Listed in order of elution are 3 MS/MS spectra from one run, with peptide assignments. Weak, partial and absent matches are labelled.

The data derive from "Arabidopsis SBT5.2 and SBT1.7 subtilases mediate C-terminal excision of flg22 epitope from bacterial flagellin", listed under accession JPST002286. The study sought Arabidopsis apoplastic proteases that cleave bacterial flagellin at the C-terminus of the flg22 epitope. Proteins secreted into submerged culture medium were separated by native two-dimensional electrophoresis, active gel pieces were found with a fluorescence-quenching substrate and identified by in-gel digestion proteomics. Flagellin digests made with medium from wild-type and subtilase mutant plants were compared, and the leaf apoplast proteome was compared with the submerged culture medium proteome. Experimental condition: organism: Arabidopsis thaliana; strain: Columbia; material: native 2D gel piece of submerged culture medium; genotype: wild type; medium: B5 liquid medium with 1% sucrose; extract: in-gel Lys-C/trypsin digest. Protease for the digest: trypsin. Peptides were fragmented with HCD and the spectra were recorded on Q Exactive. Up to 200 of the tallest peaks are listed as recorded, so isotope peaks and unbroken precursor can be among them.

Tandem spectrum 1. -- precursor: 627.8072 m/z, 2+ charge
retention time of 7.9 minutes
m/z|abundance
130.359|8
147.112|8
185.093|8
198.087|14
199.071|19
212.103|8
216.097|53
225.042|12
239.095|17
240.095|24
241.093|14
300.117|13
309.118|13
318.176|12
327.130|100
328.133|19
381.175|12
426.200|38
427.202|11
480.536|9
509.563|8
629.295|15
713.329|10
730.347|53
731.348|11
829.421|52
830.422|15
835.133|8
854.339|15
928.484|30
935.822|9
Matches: unassigned
Measured neutral mass: 1253.600 Da

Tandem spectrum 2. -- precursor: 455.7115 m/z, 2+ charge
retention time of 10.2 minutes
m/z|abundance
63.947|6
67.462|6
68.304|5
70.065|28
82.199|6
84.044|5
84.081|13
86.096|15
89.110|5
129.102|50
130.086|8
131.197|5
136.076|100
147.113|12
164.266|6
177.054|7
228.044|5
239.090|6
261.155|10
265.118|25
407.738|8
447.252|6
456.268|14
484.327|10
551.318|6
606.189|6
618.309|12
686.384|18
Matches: no confident match
Measured neutral mass: 909.408 Da

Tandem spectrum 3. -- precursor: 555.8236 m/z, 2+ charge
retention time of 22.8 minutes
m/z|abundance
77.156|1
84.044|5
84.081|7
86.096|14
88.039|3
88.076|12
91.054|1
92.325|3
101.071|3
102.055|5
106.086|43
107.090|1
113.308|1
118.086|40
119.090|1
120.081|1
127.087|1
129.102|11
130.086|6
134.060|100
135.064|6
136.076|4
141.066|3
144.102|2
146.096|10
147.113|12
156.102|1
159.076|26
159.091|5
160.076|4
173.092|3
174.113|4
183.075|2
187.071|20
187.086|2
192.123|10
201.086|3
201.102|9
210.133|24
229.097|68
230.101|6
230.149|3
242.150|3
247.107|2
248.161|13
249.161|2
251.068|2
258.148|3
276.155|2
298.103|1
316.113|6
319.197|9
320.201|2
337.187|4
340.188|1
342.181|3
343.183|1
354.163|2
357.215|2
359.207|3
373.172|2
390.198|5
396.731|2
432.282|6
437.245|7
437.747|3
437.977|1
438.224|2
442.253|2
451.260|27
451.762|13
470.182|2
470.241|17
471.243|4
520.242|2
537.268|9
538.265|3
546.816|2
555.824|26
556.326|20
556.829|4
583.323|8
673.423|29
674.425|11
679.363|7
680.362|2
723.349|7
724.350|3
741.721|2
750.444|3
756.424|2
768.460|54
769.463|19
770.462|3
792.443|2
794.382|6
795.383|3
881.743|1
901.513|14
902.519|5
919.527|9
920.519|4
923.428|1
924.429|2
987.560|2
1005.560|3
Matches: unidentified
Measured neutral mass: 1109.633 Da